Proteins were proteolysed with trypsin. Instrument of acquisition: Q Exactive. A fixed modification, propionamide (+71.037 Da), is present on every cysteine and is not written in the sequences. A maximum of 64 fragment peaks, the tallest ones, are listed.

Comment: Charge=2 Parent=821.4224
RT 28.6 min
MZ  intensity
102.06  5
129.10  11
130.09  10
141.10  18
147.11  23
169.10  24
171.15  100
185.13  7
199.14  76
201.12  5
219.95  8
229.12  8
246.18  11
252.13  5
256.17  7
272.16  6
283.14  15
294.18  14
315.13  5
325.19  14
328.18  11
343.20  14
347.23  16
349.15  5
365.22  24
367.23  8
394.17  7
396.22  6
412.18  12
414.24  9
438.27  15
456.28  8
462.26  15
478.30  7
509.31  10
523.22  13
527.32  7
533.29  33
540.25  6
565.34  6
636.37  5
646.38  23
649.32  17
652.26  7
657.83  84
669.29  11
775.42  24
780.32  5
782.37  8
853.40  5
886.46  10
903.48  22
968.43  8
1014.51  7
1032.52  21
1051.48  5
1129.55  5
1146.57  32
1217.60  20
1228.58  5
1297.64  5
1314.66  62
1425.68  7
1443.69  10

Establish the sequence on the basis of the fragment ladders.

Precursor record: m/z 821.4224 | charge 2+ | neutral mass 1640.830 Da.

y-ion ladder, read starting at the C-terminus, from H2O plus a proton (19.018):
y1 147.11: +128.09 = K
y2 246.18: +99.07 = V
y3 347.23: +101.05 = T
y4 462.26: +115.03 = D
y5 533.29: +71.03 = A
y6 646.38: +113.09 = L/I
y7 775.42: +129.04 = E
y8 903.48: +128.06 = Q
y9 1032.52: +129.04 = E
y10 1146.57: +114.05 = N
y11 1217.60: +71.03 = A
y12 1314.66: +97.06 = P
y13 1443.69: +129.03 = E
The gap from the last y ion to the whole peptide (MH+) is 198.15, which corresponds to a gap consistent with V + V

The b series goes from the N-terminus, and its starting value is a proton (1.007):
b2 199.14: +198.13 = a gap consistent with V + V
b3 328.18: +129.04 = E

Together the steps give <gap 198.13>EPANEQELADTVK, with each open stretch written as its mass. Read L as L or I.

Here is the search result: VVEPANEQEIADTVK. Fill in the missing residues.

VV accounts for the 198.13 gap (calc. 198.137).
Its calculated mass is 1640.826 Da, and the precursor gives 1640.830.

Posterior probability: 99%
Peak annotations:
  171.15 a2
  657.83 y12^2
  199.14 b2
  1314.66 y12
  533.29 y5
  1146.57 y10
  169.10 internal PA
  775.42 y7
  147.11 y1
  646.38 y6
  903.48 y8
  1032.52 y9
  1217.60 y11
  141.10 internal PA-CO
  649.32 y12-NH3^2
  347.23 y3
  462.26 y4
  283.14 internal PAN
  412.18 internal EPAN
  669.29 internal PANEQE
  129.10 y1-H2O
  328.18 b3
  246.18 y2
  130.09 y1-NH3
  886.46 y8-NH3
  1443.69 y13
  229.12 internal VE
  1014.51 y9-H2O
  1425.68 y13-H2O
  185.13 internal IA
  540.25 internal PANEQ
  1297.64 y12-NH3
  201.12 internal TV
  1129.55 y10-NH3
  315.13 internal ANE
  102.06 imm E